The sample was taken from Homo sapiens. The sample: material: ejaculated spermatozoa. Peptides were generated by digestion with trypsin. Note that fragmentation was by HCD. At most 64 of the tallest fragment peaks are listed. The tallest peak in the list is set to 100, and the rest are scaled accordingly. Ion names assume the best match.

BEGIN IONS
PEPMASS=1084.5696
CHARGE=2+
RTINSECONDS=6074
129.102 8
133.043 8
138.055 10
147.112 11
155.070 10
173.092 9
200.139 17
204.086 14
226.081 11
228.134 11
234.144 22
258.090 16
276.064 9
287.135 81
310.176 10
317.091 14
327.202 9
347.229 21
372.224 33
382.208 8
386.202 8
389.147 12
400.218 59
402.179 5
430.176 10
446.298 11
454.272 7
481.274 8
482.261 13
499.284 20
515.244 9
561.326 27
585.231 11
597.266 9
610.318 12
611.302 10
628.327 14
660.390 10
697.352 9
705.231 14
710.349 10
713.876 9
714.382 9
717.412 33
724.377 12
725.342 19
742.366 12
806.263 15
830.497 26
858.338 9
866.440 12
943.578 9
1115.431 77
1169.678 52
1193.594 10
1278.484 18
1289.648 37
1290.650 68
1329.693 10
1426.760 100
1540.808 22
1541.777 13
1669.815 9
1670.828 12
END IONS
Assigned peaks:
* 147.112 = y1 +K
* 234.144 = y2 +S
* 347.229 = y3 +I
* 446.298 = y4 +V
* 561.326 = y5 +D
* 660.390 = y6 +V
* 717.412 = y7 +G
* 830.497 = y8 +L
* 943.578 = y9 +I
* 1169.678 = y11 +PE
* 1329.693 = y12 +C[Carbamidomethyl]
* 1426.760 = y13 +P
* 713.876 = y13^2
* 1540.808 = y14 +N
* 173.092 = b2 +TA
* 287.135 = b3 +N
* 400.218 = b4 +I
* 499.284 = b5 +V
* 628.327 = b6 +E
* 742.366 = b7 +N
* 129.102 = y1-H2O
* 382.208 = b4-H2O
* 481.274 = b5-H2O
* 482.261 = b5-NH3
* 610.318 = b6-H2O
* 611.302 = b6-NH3
* 725.342 = b7-NH3
* 372.224 = a4
* 200.139 = NI-CO internal
* 228.134 = NI internal
* 258.090 = PC[Carbamidomethyl] internal
* 327.202 = NIV internal
* 597.266 = PC[Carbamidomethyl]PEI internal
* 710.349 = PC[Carbamidomethyl]PEIL internal
* 133.043 = immonium C(cam)
* 714.382 = y13^2 isotope
Match: TANIVENPC[Carbamidomethyl]PEILGVDVISK - confident
Elemental formula: C94H158N24O32S | Mass error: +2.4 ppm | Backbone bonds with an ion: 17 of 19 | From protein: Spermatogenesis-associated protein 31H1 (SPATA31H1, Q68DN1) | Taxon: Homo sapiens | Measured neutral mass: 2167.125 Da | Order taken from the database: T1-A2, P10-E11